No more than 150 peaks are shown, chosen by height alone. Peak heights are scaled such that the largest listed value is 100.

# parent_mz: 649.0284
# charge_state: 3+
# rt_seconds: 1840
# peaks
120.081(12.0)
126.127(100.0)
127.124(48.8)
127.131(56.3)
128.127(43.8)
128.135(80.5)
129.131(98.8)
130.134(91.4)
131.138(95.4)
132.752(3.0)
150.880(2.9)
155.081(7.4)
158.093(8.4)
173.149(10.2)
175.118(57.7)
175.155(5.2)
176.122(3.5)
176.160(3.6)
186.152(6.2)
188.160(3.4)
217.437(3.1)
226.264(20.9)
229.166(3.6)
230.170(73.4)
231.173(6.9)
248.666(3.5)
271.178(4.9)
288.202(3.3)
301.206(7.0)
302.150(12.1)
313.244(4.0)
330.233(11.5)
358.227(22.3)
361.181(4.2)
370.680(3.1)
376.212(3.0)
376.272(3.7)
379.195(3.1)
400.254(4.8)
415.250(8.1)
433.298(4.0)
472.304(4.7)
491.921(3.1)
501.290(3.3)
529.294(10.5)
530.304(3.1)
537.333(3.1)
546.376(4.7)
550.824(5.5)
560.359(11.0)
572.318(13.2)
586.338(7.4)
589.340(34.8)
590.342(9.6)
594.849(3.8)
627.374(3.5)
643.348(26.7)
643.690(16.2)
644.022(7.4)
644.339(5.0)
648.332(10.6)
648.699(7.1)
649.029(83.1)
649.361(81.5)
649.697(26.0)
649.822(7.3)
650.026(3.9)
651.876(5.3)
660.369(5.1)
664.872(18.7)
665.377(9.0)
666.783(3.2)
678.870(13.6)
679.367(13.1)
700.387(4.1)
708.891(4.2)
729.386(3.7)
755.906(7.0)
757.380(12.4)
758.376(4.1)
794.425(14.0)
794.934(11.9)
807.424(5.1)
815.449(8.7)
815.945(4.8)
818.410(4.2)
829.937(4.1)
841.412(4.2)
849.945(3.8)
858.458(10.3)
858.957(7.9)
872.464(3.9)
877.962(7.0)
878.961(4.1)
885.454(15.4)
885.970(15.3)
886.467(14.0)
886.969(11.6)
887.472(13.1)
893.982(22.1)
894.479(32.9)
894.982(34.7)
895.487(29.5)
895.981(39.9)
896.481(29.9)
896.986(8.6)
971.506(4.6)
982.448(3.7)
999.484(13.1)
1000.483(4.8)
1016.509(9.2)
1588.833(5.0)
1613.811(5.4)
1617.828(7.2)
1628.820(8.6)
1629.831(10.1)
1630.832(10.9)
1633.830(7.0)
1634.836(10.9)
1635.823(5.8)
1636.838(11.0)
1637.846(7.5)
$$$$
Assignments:
- 175.118: y1
- 288.202: y2
- 589.340: y5
- 594.849: y8++
- 651.876: y9++
- 708.891: y10++
- 794.425: y12++
- 358.227: b1
- 415.250: b2
- 529.294: b3
- 643.348: b4
- 757.380: b5
- 885.454: b6
- 999.484: b7
- 678.870: b8++
- 755.906: b10++
- 885.970: b12++
- 158.093: y1-NH3
- 271.178: y2-NH3
- 572.318: y5-NH3
- 586.338: y8-NH3++
- 700.387: y10-NH3++
- 982.448: b7-NH3
- 330.233: a1
- 501.290: a3
- 729.386: a5
- 649.029: prec+++
- 155.081: internal-PG
- 302.150: internal-PGF
- 472.304: internal-NK[TMT6plex]
- 120.081: imm. F
- 230.170: tag ion
- 126.127: reporter
- 127.124: reporter
- 127.131: reporter
- 128.127: reporter
- 128.135: reporter
- 129.131: reporter
- 130.134: reporter
- 131.138: reporter
- 176.122: y1 13C
- 231.173: tag ion 13C
- 590.342: y5 13C
- 649.361: prec+++ 13C
- 649.697: prec+++ 13C2
- 650.026: prec+++ 13C3
- 679.367: b8++ 13C
- 794.934: y12++ 13C
- 886.467: b12++ 13C
- 886.969: b12++ 13C2
- 887.472: b12++ 13C3
- 1000.483: b7 13C
Interpretation: [TMT6plex]-QGNNNQNK[TMT6plex]PGFLR
ID confidence: confident
Mods: a TMT 6/10/11-plex tag on the N-terminus and a TMT 6/10/11-plex tag on K8 | Calculated mass: 1944.0695 Da | Matched intensity: 69% | Bond coverage: 11 of 12 | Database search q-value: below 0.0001 | Protein: RNA-binding protein 27 (RBM27, Q9P2N5) | Residues: 581-593 | Taxon: Homo sapiens | Measured neutral mass: 1944.063 Da

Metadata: The sample analysed here came from Homo sapiens. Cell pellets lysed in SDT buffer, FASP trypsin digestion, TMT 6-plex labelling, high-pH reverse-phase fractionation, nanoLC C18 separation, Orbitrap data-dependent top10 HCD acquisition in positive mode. Experimental condition: strain: SaOS-2; material: osteosarcoma cells; tmt mix: MST4 overexpression and empty vector control, three replicates each. Protease used: trypsin. Precursors were fragmented using HCD; instrument: Orbitrap Fusion.